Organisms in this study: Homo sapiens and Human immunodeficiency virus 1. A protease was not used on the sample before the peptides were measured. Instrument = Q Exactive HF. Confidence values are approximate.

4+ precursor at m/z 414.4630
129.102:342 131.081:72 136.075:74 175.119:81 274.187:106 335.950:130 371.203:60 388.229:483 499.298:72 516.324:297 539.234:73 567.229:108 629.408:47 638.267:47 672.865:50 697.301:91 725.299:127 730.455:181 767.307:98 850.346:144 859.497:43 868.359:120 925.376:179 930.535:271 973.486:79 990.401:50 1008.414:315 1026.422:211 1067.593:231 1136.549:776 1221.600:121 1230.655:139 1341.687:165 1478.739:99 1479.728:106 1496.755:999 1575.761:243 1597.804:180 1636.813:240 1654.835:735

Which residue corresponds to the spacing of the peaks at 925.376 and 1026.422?
Observed 101.046, residue mass 101.048, matched to threonine (T).

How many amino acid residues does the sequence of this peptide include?
14 amino acid residues.

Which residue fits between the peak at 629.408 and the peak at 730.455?
It works out to 101.047, which fits threonine (T) (residue mass 101.048).

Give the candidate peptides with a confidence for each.
GTHEYHAETIKNVR - confident

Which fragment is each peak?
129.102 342 ?
131.081 72 a2
136.075 74 immonium Y
175.119 81 y1
274.187 106 y2
335.950 130 ?
371.203 60 y3-NH3
388.229 483 y3
499.298 72 y4-NH3
516.324 297 y4
539.234 73 ?
567.229 108 internal HEYH
629.408 47 y5
638.267 47 ?
672.865 50 ?
697.301 91 a6
725.299 127 b6
730.455 181 y6
767.307 98 ?
850.346 144 ?
859.497 43 y7
868.359 120 ?
925.376 179 b8
930.535 271 y8
973.486 79 ?
990.401 50 ?
1008.414 315 b9-H2O
1026.422 211 b9
1067.593 231 y9
1136.549 776 ?
1221.600 121 ?
1230.655 139 y10
1341.687 165 y11-H2O
1478.739 99 y12-H2O
1479.728 106 y12-NH3
1496.755 999 y12
1575.761 243 ?
1597.804 180 y13
1636.813 240 ?
1654.835 735 precursor

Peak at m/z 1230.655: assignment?
Assignment for m/z 1230.655: y10, i.e. the last 10 residues (YHAETIKNVR), charge 1+.